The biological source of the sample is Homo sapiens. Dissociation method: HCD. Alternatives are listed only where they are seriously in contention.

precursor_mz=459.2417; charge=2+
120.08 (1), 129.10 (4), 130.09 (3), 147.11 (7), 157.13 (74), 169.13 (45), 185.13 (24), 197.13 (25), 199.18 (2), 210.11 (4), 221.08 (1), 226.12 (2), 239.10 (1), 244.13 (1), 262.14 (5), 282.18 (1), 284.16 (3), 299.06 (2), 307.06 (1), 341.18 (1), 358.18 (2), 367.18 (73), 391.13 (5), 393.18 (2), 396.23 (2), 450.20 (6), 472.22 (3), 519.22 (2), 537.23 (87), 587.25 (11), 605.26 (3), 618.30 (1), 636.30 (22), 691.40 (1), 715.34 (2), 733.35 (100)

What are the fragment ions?
147.11 is y1, 262.14 is y2, 393.18 is y3, 450.20 is y4, 537.23 is y5, 636.30 is y6, 733.35 is y7, 367.18 is y7^2, 185.13 is b2, 282.18 is b3, 129.10 is y1-H2O, 130.09 is y1-NH3, 244.13 is y2-H2O, 519.22 is y5-H2O, 618.30 is y6-H2O, 715.34 is y7-H2O, 358.18 is y7-H2O^2, 157.13 is a2, 169.13 is internal PV-CO, 197.13 is internal PV, 284.16 is internal PVS, 341.18 is internal PVSG, 391.13 is internal SGMD, 472.22 is internal PVSGM, 587.25 is internal PVSGMD

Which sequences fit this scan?
ALPVSGMDK, confident, 99%

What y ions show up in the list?
y1, y2, y3, y4, y5, y6 and y7.